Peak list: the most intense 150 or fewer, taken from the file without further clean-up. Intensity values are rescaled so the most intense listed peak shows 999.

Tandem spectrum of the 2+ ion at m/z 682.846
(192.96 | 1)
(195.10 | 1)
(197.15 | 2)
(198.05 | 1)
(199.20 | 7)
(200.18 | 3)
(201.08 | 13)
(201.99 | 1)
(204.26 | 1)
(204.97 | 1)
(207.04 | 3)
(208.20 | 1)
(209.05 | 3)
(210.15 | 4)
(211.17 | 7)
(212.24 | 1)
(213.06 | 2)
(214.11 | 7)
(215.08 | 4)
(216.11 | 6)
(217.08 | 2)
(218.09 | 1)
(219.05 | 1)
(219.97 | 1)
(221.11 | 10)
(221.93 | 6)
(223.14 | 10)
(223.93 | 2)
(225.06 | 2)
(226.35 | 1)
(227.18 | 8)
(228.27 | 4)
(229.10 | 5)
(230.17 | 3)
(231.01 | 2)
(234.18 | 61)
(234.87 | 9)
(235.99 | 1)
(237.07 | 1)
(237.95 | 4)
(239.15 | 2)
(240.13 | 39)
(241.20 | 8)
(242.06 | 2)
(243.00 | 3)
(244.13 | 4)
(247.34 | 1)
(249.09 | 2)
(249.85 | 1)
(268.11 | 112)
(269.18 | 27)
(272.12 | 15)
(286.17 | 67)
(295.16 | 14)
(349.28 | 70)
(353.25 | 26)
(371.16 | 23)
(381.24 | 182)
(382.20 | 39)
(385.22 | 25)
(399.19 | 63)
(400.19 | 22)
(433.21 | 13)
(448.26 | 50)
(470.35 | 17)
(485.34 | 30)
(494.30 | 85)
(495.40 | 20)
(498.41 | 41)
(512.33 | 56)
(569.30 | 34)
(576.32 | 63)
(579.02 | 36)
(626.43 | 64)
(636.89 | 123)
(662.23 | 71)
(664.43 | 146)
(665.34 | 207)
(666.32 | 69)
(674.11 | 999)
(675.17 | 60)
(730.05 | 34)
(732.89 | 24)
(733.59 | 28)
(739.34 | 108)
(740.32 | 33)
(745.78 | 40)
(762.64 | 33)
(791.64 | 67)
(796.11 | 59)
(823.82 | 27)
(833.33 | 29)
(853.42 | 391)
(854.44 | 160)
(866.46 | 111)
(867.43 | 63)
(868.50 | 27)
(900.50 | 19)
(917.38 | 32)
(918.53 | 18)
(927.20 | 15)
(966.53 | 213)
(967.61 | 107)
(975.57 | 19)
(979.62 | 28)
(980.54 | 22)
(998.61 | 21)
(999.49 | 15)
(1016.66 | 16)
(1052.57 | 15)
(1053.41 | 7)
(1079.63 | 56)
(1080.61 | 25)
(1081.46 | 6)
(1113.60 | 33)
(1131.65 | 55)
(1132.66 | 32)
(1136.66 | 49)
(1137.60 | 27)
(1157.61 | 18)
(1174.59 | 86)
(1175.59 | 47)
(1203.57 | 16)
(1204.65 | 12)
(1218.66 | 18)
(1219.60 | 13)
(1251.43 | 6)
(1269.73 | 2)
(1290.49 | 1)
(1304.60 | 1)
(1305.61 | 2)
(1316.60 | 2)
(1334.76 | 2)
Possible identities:
1. LLDGVADGSM[Oxidation]RSK - 99%
Mods: oxidation on M10
Formula: C55H97N17O21S
Monoisotopic mass: 1363.6766 Da
Bonds covered: 6 of 12
Taxon: Saccharomyces cerevisiae
Observed mass: 1363.677 Da
Assignments: 234.18 y2, 966.53 y9, 512.33 y10++, 626.43 y12++, 399.19 b4, 498.41 b5, 569.30 b6, 1131.65 b11, 664.43 y6-NH3, 381.24 b4-H2O, 1113.60 b11-H2O, 371.16 a4, 674.11 parent-H2O++, 382.20 b4-H2O isotope, 400.19 b4 isotope, 967.61 y9 isotope, 1132.66 b11 isotope

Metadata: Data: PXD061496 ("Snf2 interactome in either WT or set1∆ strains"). The analysed material came from Saccharomyces cerevisiae. The study asks whether the histone H3K4 methyltransferase complex SET1C/COMPASS interacts with and methylates the SWI/SNF remodeler subunit Snf2 in vivo. GFP-tagged Snf2 was affinity-purified with GFP nanobodies from wild-type and set1 deletion yeast strains (three biological replicates each, plus untagged controls), and co-purifying proteins and modifications were identified by LC-MS/MS. Digestion was done with trypsin. Acquired on Orbitrap Fusion. The fragment scans are low resolution (about ±0.5 m/z).